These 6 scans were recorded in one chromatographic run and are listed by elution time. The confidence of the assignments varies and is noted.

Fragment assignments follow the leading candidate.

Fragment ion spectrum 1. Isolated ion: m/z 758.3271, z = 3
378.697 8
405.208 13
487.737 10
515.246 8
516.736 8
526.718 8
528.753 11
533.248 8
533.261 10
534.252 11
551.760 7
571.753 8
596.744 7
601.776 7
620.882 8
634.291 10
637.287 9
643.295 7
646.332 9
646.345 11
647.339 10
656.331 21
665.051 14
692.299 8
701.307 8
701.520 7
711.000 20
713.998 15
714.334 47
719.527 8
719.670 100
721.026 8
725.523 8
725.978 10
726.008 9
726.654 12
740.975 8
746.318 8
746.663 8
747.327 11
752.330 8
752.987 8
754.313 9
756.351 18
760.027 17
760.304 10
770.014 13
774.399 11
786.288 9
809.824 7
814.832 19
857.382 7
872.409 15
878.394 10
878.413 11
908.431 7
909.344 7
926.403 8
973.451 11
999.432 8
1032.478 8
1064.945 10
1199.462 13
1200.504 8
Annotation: b5 = 656.331, b7 = 872.409, y9 = 1199.462, b8 = 973.451, y6 = 774.399, b9-H2O^2 = 528.753, y5 = 646.345, y4 = 533.261, y8^2 = 516.736, precursor-H2O^3 = 752.330, b16^2 = 999.432, y8 = 1032.478, y4-H2O = 515.246, b12-H3PO4^2 = 701.307, b15-NH3^2 = 926.403, y11-H2O^2 = 692.299, y6-H2O^2 = 378.697, y10-H3PO4^2 = 601.776
Rank 1: RQEIESETTS(ph)EEQIQEEK
P(correct): 65%
Alternatives: RQEIESETT(ph)SEEQIQEEK (confidence 30%)

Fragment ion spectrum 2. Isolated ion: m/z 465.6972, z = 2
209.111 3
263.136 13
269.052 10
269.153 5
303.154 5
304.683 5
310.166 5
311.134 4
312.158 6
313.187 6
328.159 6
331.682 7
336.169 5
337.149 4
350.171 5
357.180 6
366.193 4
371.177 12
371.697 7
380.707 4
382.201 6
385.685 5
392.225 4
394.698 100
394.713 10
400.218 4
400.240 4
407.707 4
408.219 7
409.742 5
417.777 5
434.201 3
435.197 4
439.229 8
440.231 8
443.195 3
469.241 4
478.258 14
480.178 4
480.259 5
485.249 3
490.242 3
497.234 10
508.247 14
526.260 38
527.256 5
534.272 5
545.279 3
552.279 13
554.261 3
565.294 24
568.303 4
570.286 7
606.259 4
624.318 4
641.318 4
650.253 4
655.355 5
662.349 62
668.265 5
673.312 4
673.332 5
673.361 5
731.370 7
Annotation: y6 = 662.349, y5 = 565.294, y4 = 478.258, y2 = 263.136, b2 = 269.052, b6-H3PO4 = 570.286, y6^2 = 331.682, y7-H3PO4 = 731.370, int PSK = 313.187, y3 = 350.171, b6 = 668.265, y7-H3PO4^2 = 366.193, b6-H2O = 650.253, int PSKS = 400.218
Rank 1: TS(ph)PSKSPF
P(correct): 95%
Alternatives: none close

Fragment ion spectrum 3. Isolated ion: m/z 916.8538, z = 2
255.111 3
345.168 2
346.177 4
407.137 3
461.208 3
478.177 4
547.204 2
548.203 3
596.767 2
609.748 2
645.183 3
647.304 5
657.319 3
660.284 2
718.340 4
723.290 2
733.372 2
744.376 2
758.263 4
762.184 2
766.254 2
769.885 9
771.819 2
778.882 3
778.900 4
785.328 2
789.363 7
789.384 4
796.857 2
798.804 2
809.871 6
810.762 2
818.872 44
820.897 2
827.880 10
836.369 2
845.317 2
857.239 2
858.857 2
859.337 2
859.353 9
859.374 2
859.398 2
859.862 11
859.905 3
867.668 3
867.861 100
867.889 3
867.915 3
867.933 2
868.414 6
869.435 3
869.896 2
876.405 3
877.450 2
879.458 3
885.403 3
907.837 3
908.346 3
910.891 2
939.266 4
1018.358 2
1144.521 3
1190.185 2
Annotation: precursor-H3PO4^2 = 867.861, y6 = 647.304, y8 = 789.384, y7 = 718.340, b4-H3PO4 = 478.177, y3 = 346.177, b6-H3PO4 = 758.263, b7-H2O = 939.266, y4 = 461.208, y9 = 876.405, precursor-NH3^2 = 908.346, b3-H3PO4 = 407.137, b5-H3PO4 = 645.183, precursor-H2O^2 = 907.837, y9-NH3 = 859.398
Rank 1: S(ph)RT(ph)AS(ph)LTSAASVDGNR
P(correct): 90%
Alternatives: none close

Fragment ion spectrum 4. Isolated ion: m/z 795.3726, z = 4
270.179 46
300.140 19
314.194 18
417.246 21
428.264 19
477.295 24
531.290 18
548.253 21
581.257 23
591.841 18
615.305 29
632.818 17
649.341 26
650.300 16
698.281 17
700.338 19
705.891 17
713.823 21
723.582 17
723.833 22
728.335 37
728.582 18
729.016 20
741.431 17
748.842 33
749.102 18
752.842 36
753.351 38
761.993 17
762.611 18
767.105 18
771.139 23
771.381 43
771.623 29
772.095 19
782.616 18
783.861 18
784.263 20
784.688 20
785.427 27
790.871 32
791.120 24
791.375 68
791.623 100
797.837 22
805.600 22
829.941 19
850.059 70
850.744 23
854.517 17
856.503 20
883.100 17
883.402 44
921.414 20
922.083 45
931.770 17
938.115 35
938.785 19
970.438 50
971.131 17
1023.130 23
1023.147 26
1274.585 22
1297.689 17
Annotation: precursor-NH3^4+2i = 791.623, precursor-NH3^4+i = 791.375, y28^3 = 970.438, b3 = 270.179, y26^3 = 883.402, y29^4 = 752.842, precursor-H2O^4 = 790.871, b6-NH3 = 615.305, y12^2 = 649.341, precursor-NH3^4 = 791.120, y8^2 = 477.295, b15-NH3^2 = 713.823, b4 = 417.246, y27^3 = 921.414, b5 = 531.290, y30^4 = 767.105, y6 = 741.431, y7 = 854.517, y12 = 1297.689, y13^2 = 705.891
Rank 1: IGVFNTSGGSHSGQNS(ph)GTLN(deam)GGDVINLRPNK
P(correct): 90%
Alternatives: none close

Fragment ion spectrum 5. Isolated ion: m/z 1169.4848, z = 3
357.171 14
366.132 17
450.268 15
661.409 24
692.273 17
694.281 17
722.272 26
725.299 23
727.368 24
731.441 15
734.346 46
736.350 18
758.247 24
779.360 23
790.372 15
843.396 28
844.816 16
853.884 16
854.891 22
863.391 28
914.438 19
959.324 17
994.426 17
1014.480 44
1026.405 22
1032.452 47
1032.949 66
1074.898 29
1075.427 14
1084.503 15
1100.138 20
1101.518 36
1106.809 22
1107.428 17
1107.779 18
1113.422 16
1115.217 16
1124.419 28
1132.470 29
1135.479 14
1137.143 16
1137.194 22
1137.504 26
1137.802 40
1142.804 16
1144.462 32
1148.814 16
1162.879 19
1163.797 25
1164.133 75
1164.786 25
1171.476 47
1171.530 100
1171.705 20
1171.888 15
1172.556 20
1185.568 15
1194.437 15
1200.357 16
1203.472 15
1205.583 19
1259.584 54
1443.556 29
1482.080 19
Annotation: precursor-NH3^3+i = 1164.133, y20^2+i = 1032.949, y13 = 1259.584, y20^2 = 1032.452, y10 = 1014.480, y11 = 1101.518, b13 = 1443.556, b19^2 = 1074.898, b20^2 = 1124.419, b13^2 = 722.272, precursor-NH3^3 = 1163.797, b6 = 758.247, y7 = 727.368, y12 = 1172.556, b10 = 1113.422, b22^2 = 1203.472, y11-NH3 = 1084.503, b20-H3PO4^2 = 1075.427
Rank 1: KSMS(ph)EDGGLQESNPC(cam)ADDFVSASTADVSHTNLG
P(correct): 45%
Alternatives: KS(ph)MSEDGGLQESNPC(cam)ADDFVSASTADVSHTNLG (confidence 45%)

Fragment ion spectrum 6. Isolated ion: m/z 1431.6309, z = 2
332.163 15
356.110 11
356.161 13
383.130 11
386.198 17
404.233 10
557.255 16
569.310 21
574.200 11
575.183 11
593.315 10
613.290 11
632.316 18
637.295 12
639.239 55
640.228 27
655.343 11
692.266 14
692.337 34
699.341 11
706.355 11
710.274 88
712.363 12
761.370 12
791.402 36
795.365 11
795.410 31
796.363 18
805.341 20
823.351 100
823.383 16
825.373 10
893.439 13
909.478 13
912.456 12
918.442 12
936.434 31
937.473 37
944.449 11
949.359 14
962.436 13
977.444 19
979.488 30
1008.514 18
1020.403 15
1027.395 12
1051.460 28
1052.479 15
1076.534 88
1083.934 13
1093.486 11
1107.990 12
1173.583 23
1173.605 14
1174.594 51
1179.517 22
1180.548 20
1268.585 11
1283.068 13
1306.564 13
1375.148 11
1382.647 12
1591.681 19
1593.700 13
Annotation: b7 = 823.351, b6 = 710.274, y10 = 1076.534, b5 = 639.239, b8 = 936.434, y7 = 795.410, y9 = 979.488, b9 = 1051.460, b10 = 1179.517, b7-H2O = 805.341, b14-H3PO4 = 1591.681, b14-H3PO4^2 = 796.363, y11 = 1173.605, b6-H2O = 692.266, precursor-H3PO4^2 = 1382.647, b8-H2O = 918.442, a7 = 795.365
Rank 1: HEDEQALLDQNSQT(ph)PPPSPFSVQAF
P(correct): 60%
Alternatives: HEDEQALLDQNS(ph)QTPPPSPFSVQAF (confidence 25%)

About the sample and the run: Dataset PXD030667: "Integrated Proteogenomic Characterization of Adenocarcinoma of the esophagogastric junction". Source organism: Homo sapiens. Proteolysis: trypsin. The mass spectrometer was autoflex.